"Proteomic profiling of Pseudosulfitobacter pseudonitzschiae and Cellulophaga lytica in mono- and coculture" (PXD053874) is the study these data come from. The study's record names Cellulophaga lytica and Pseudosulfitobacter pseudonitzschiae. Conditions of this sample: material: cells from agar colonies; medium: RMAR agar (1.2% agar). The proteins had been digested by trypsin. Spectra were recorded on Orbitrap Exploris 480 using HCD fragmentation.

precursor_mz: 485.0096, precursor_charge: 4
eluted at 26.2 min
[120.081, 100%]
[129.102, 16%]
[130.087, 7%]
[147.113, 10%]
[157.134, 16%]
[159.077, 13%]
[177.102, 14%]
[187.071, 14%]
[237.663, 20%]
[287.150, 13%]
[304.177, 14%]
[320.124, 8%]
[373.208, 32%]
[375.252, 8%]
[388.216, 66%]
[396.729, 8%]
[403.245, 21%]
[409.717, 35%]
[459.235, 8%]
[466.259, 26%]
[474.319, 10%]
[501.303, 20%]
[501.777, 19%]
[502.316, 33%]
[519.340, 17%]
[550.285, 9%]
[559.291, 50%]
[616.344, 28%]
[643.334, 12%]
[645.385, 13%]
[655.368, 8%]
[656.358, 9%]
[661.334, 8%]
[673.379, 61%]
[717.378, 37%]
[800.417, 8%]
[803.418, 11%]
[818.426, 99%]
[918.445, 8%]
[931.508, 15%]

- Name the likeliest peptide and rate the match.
  1. FRVVNGFDAITTDKPEK (very strong, 99%)

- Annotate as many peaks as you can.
  120.081 -> imm F; 129.102 -> y1-H2O; 130.087 -> y1-NH3; 147.113 -> y1; 159.077 -> int(DA-CO); 187.071 -> int(DA); 287.150 -> b2-NH3; 304.177 -> b2; 320.124 -> int(GFD); 373.208 -> y3; 375.252 -> a3; 403.245 -> b3; 409.717 -> y7^2+; 459.235 -> b8-H2O^2+; 466.259 -> y8^2+; 474.319 -> a4; 501.303 -> y4; 501.777 -> y9^2+; 502.316 -> b4; 550.285 -> y10-H2O^2+; 559.291 -> y10^2+; 645.385 -> a6; 655.368 -> b6-H2O; 656.358 -> b6-NH3; 661.334 -> y12^2+; 673.379 -> b6; 717.378 -> y6; 800.417 -> y7-H2O; 803.418 -> b7-NH3; 818.426 -> y7; 918.445 -> b8-NH3; 931.508 -> y8

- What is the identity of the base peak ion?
  Peak m/z 120.081 -> imm F: the immonium ion of phenylalanine.

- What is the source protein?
  Large ribosomal subunit protein uL2 (rplB, F0REZ5, Cellulophaga lytica), residues 15 to 31.